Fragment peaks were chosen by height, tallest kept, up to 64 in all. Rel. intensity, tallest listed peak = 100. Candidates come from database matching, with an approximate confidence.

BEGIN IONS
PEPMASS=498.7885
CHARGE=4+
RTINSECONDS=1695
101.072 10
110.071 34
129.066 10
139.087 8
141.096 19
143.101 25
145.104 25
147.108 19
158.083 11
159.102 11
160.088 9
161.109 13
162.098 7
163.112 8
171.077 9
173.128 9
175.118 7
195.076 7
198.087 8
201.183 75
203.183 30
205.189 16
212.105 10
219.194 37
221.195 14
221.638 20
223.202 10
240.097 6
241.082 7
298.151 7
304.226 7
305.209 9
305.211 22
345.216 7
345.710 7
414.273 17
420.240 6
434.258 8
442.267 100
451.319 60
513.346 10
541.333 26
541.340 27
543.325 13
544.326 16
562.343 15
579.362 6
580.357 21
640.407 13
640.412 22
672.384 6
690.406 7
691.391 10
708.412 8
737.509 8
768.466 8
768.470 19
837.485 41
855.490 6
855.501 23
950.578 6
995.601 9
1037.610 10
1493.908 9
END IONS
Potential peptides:
  [+304.2054]-HVVQSISTQQEK[+304.2054]	almost certain
PTMs: an iTRAQ 8-plex tag on the N-terminus and an iTRAQ 8-plex tag on K12
Calculated monoisotopic mass: 1991.1261 Da
Cleavages seen: 8 of 11
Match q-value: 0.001
Taxon: Homo sapiens
Neutral mass: 1991.125 Da
Order not shown by the fragments: I6-Q9
Peak annotations:
m/z 451.319: y1
m/z 580.357: y2
m/z 708.412: y3
m/z 442.267: b1
m/z 221.638: b1 2+
m/z 541.340: b2
m/z 640.407: b3
m/z 768.466: b4
m/z 855.501: b5
m/z 562.343: y2-H2O
m/z 690.406: y3-H2O
m/z 691.391: y3-NH3
m/z 345.710: y3-H2O 2+
m/z 837.485: b5-H2O
m/z 950.578: b6-H2O
m/z 1037.610: b7-H2O
m/z 414.273: a1
m/z 513.346: a2
m/z 101.072: immonium Q
m/z 110.071: immonium H
m/z 305.211: whole tag

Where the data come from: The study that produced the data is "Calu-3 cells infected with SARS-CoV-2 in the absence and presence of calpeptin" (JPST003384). Sample organism: Homo sapiens. Sample details: strain: Calu-3; material: cells. Protease: trypsin. Run on TripleTOF 5600.